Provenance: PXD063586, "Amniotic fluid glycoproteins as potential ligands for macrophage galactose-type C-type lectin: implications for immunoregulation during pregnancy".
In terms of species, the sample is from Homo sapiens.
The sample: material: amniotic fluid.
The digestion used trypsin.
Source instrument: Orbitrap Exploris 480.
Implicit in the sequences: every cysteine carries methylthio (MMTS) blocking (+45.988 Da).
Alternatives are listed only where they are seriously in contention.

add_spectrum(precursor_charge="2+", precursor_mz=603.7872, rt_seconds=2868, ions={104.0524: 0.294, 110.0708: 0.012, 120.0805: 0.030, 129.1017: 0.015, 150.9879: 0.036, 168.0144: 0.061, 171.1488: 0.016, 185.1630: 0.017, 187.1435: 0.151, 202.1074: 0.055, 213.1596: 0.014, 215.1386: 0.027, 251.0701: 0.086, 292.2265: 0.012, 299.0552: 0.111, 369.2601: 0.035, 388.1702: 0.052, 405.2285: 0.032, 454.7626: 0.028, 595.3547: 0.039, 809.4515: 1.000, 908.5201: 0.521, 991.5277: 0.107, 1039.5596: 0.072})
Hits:
* LVRPEVDVMC - 0.99
Mods: only the fixed ones; Calculated monoisotopic mass: 1205.5607 Da; Mass error: -0.7 ppm; Cleavages seen: 6 of 9; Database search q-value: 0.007; Protein match: Albumin (ALB, P02768); Residues: 139-148; Observed mass: 1205.560 Da; Specificity: one end was not made by the enzyme; Stretches of unproven order: L1-V2, P4-E5, V6-D7
Labelled peaks: b_7 809.45; b_8 908.52; immonium M 104.05; y_2 299.06; b_9 1039.56; y_1 168.01; b_5 595.35; b_3 369.26; b_7²⁺ 405.23; b_8²⁺ 454.76; a_2 185.16; b_2 213.16